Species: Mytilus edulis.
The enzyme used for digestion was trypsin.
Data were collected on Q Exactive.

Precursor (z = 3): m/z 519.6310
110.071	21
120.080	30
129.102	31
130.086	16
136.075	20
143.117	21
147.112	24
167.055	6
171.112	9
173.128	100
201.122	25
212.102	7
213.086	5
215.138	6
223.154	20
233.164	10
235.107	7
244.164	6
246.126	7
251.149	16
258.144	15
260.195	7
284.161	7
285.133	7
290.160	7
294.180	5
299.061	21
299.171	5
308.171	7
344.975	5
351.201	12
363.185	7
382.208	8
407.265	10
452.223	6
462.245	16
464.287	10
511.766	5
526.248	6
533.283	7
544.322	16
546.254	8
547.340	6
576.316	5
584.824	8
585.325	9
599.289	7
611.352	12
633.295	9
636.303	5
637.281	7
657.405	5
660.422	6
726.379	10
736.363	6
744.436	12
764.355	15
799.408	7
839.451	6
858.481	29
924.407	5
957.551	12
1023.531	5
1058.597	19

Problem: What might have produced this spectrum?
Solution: SLGLQTVNSLHFLK, probability 0.99

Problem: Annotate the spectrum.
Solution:
| m/z | ion |
|---|---|
| 147.112 | y1 |
| 260.195 | y2 |
| 407.265 | y3 |
| 544.322 | y4 |
| 657.405 | y5 |
| 744.436 | y6 |
| 858.481 | y7 |
| 957.551 | y8 |
| 1058.597 | y9 |
| 201.122 | b2 |
| 258.144 | b3 |
| 129.102 | y1-H2O |
| 130.086 | y1-NH3 |
| 584.824 | y10-H2O^2 |
| 173.128 | a2 |
| 143.117 | int. LG-CO |
| 171.112 | int. LG |
| 223.154 | int. LH-CO |
| 251.149 | int. LH |
| 285.133 | int. HF |
| 299.171 | int. GLQ |
| 452.223 | int. NSLH |
| 110.071 | immonium H |
| 120.080 | immonium F |
| 585.325 | y10-H2O^2+i |

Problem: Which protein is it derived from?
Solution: Ubiquinone biosynthesis monooxygenase COQ6, mitochondrial (MEDL_843, A0A8S3PNP3), residues 453 to 466.